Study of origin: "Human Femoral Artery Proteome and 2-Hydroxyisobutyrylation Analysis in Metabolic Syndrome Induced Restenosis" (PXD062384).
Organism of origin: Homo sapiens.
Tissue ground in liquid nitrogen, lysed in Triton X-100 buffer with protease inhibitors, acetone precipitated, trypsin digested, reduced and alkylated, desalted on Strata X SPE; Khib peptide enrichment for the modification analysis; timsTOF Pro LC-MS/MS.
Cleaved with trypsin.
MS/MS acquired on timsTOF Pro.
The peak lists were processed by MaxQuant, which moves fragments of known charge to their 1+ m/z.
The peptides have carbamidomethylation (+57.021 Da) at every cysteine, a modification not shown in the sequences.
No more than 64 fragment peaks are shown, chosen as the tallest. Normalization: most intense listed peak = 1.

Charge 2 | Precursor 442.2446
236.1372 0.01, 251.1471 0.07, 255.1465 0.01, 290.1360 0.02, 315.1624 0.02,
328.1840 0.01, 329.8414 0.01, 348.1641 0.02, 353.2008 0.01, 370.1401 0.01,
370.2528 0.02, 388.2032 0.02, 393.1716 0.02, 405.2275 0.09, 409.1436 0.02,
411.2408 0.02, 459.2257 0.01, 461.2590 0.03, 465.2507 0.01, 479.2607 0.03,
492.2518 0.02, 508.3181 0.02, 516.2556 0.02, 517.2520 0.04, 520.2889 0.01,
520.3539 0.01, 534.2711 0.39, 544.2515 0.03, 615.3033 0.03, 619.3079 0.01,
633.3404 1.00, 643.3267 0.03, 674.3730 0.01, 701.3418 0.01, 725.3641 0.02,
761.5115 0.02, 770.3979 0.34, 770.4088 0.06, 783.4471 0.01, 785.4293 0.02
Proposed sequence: LHVEVMR
Estimated confidence: high, 98%
Runners-up: none
Calculated mass: 882.4746 Da | Error: +0.1 ppm | Cleavages seen: 4 of 6 | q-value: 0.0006 | Residues the ladder does not order: V5-R7
Fragment matches:
236.1372 0.01 = ?, 251.1471 0.07 = b2, 255.1465 0.01 = ?, 290.1360 0.02 = ?, 315.1624 0.02 = ?,
328.1840 0.01 = VEV internal, 329.8414 0.01 = ?, 348.1641 0.02 = ?, 353.2008 0.01 = ?, 370.1401 0.01 = ?,
370.2528 0.02 = ?, 388.2032 0.02 = y3-NH3, 393.1716 0.02 = ?, 405.2275 0.09 = y3, 409.1436 0.02 = ?,
411.2408 0.02 = ?, 459.2257 0.01 = VEVM internal, 461.2590 0.03 = ?, 465.2507 0.01 = ?, 479.2607 0.03 = b4,
492.2518 0.02 = ?, 508.3181 0.02 = ?, 516.2556 0.02 = y4-H2O, 517.2520 0.04 = ?, 520.2889 0.01 = ?,
520.3539 0.01 = ?, 534.2711 0.39 = y4, 544.2515 0.03 = ?, 615.3033 0.03 = ?, 619.3079 0.01 = ?,
633.3404 1.00 = y5, 643.3267 0.03 = ?, 674.3730 0.01 = ?, 701.3418 0.01 = ?, 725.3641 0.02 = ?,
761.5115 0.02 = ?, 770.3979 0.34 = y6, 770.4088 0.06 = ?, 783.4471 0.01 = ?, 785.4293 0.02 = ?